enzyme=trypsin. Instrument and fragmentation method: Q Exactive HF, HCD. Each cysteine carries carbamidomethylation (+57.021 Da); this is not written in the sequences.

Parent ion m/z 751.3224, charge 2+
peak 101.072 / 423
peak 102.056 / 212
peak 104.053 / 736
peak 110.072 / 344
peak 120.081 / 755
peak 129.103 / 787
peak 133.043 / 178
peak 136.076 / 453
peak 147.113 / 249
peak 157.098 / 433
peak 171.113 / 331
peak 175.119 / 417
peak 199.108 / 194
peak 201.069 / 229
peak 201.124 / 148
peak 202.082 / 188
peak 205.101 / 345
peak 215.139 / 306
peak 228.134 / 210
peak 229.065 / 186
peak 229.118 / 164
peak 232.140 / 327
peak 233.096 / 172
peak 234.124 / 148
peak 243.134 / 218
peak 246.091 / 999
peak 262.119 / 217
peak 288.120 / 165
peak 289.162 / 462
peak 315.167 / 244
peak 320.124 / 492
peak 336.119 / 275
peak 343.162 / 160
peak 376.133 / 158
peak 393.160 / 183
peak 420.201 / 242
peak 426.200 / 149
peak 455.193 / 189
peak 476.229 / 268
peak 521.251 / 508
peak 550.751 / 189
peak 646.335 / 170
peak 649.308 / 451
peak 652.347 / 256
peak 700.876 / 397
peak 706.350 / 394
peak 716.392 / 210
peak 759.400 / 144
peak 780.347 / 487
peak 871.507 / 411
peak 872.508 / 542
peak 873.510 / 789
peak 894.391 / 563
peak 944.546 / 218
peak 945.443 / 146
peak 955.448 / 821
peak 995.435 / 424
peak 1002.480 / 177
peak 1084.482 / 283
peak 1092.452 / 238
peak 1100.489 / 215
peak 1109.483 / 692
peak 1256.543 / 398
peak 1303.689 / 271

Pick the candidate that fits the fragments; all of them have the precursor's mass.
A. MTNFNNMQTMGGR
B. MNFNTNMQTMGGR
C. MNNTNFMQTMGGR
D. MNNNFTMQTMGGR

B
Matches among the b and y ions: 9 for A, 13 for B, 9 for C and 9 for D.

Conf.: firm, 99%
Fragment annotation: 175.119 -> y1 +R | 232.140 -> y2 +G | 289.162 -> y3 +G | 420.201 -> y4 +M | 521.251 -> y5 +T | 649.308 -> y6 +Q | 780.347 -> y7 +M | 894.391 -> y8 +N | 995.435 -> y9 +T | 1109.483 -> y10 +N | 1256.543 -> y11 +F | 246.091 -> b2 +MN | 393.160 -> b3 +F | 1092.452 -> y10-NH3 | 229.065 -> b2-NH3 | 376.133 -> b3-NH3 | 101.072 -> imm Q | 104.053 -> imm M | 120.081 -> imm F